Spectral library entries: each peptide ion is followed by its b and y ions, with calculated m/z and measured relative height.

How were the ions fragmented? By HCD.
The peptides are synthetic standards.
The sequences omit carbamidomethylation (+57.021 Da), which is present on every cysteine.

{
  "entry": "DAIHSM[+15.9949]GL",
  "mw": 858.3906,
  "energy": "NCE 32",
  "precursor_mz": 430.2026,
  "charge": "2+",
  "MZ": [132.1019, 187.0713, 189.1234, 262.6268, 336.1445, 423.1908, 437.2143, 524.2463, 560.2497, 671.2817, 673.3338, 728.3032],
  "relInt": [100, 51, 81, 11, 9, 11, 46, 54, 26, 35, 37, 74],
  "label": ["y1", "b2", "y2", "b5(2+)", "b6(2+)", "y4", "b4", "b5", "y5", "b6", "y6", "b7"]
}

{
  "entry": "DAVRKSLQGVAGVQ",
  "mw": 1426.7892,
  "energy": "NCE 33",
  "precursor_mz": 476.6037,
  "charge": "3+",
  "MZ": [147.0764, 187.0713, 246.1448, 286.1397, 442.2408, 449.7589, 478.2696, 527.8038, 563.3224, 570.3358, 591.8331, 898.5105, 955.5320],
  "relInt": [100, 5, 3, 2, 2, 2, 4, 4, 2, 1, 7, 3, 1],
  "label": ["y1", "b2", "y2", "b3", "b4", "b8(2+)", "b9(2+)", "b10(2+)", "b11(2+)", "b5", "b12(2+)", "b8", "b9"]
}

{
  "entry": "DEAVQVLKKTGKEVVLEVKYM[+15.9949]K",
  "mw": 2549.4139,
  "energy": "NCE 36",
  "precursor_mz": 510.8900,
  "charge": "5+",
  "MZ": [147.1128, 245.0768, 293.1569, 294.1482, 316.1139, 342.6911, 407.2124, 457.2115, 461.2635, 463.7544, 480.2707, 513.2886, 513.9532, 556.6516, 562.8228, 585.3065, 599.3499, 627.3441, 637.0446, 670.0673, 684.3749, 712.7535, 745.7764, 770.4262, 813.4175, 834.4737, 898.5211, 926.5016, 1025.5699],
  "relInt": [44, 100, 10, 11, 16, 50, 5, 39, 5, 20, 3, 15, 4, 5, 6, 33, 14, 8, 21, 31, 23, 25, 4, 9, 19, 10, 5, 16, 7],
  "label": ["y1", "b2", "y4(2+)", "y2", "b3", "y5(2+)", "y6(2+)", "y3", "y11(3+)", "y7(2+)", "y12(3+)", "y8(2+)", "y13(3+)", "y14(3+)", "y9(2+)", "y4", "y15(3+)", "y10(2+)", "y16(3+)", "y17(3+)", "y5", "y18(3+)", "y19(3+)", "y13(2+)", "y6", "y14(2+)", "y15(2+)", "y7", "y8"]
}

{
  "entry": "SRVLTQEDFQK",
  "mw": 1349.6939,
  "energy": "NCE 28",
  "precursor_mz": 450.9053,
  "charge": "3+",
  "MZ": [147.1128, 244.1404, 275.1714, 279.1739, 343.2088, 397.6876, 407.7245, 422.2398, 448.2114, 456.2929, 537.2667, 557.3406, 666.3093, 685.3992, 794.3679, 814.4418, 895.4156, 929.4687, 1076.5371],
  "relInt": [23, 17, 15, 21, 57, 2, 1, 28, 3, 100, 48, 46, 74, 22, 18, 3, 6, 5, 2],
  "label": ["y1", "b2", "y2", "b5(2+)", "b3", "y6(2+)", "b7(2+)", "y3", "y7(2+)", "b4", "y4", "b5", "y5", "b6", "y6", "b7", "y7", "b8", "b9"]
}

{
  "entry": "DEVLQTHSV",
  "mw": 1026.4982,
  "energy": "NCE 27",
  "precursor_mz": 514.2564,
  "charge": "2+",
  "MZ": [205.1183, 245.0768, 342.1772, 342.6874, 344.1452, 392.2216, 443.2249, 457.2293, 571.2834, 585.2878, 684.3675, 783.4359],
  "relInt": [2, 100, 11, 4, 43, 8, 19, 6, 35, 1, 80, 45],
  "label": ["y2", "b2", "y3", "y6(2+)", "b3", "y7(2+)", "y4", "b4", "y5", "b5", "y6", "y7"]
}

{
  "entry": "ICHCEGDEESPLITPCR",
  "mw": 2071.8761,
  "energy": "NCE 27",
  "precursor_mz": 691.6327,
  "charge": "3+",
  "MZ": [175.1190, 216.6048, 267.1287, 274.1220, 335.1496, 411.1809, 428.7391, 432.2024, 436.6549, 472.2551, 501.1762, 533.2501, 565.6975, 571.2115, 609.2135, 646.3341, 657.7399, 700.2542, 714.2819, 757.2756, 759.4182, 821.3478, 856.4709, 872.3026, 1001.3452, 1072.5455, 1130.3877, 1217.4198, 1427.5566],
  "relInt": [5, 5, 2, 2, 3, 5, 97, 49, 7, 17, 10, 95, 20, 4, 19, 100, 20, 12, 10, 3, 36, 3, 89, 17, 17, 4, 22, 36, 6],
  "label": ["y1", "y3(2+)", "y4(2+)", "b2", "y2", "b3", "y7(2+)", "y3", "b7(2+)", "y8(2+)", "b8(2+)", "y4", "b9(2+)", "b4", "b10(2+)", "y5", "b11(2+)", "b5", "b12(2+)", "b6", "y6", "b14(2+)", "y7", "b7", "b8", "y9", "b9", "b10", "b12"]
}

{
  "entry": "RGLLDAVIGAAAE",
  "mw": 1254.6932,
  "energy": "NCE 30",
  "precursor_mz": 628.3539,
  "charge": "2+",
  "MZ": [148.0604, 219.0975, 290.1347, 361.1718, 363.2189, 418.1932, 419.7609, 440.2980, 448.2716, 483.7902, 519.3087, 531.2773, 555.3250, 626.3621, 725.4304, 816.4098, 838.5145, 895.5359, 966.5731, 1037.6102, 1108.6473],
  "relInt": [27, 39, 7, 1, 12, 4, 22, 1, 100, 40, 9, 5, 5, 8, 41, 4, 23, 28, 28, 28, 6],
  "label": ["y1", "y2", "y3", "y4", "b7(2+)", "y5", "b8(2+)", "b4", "b9(2+)", "b10(2+)", "b11(2+)", "y6", "b5", "b6", "b7", "y9", "b8", "b9", "b10", "b11", "b12"]
}

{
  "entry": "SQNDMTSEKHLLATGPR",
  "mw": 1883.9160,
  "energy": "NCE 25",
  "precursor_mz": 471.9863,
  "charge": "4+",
  "MZ": [215.6241, 216.0979, 251.1426, 272.1717, 329.1932, 364.2267, 424.5277, 430.2408, 432.7561, 437.2456, 445.1678, 462.2224, 480.9258, 496.8036, 501.2780, 519.2681, 557.2824, 576.2083, 579.7458, 599.9686, 604.8409, 614.3621, 636.2879, 655.3647, 692.8299, 720.8850, 727.4461, 778.3985, 864.5050],
  "relInt": [2, 28, 1, 1, 12, 1, 2, 24, 1, 1, 7, 6, 9, 2, 54, 8, 100, 3, 9, 4, 19, 15, 17, 21, 4, 12, 2, 2, 2],
  "label": ["y4(2+)", "b2", "y5(2+)", "y2", "y3", "y7(2+)", "b11(3+)", "y4", "y8(2+)", "y12(3+)", "b4", "b12(3+)", "y13(3+)", "y9(2+)", "y5", "y14(3+)", "y15(3+)", "b5", "b10(2+)", "y16(3+)", "y11(2+)", "y6", "b11(2+)", "y12(2+)", "b12(2+)", "y13(2+)", "y7", "y14(2+)", "y8"]
}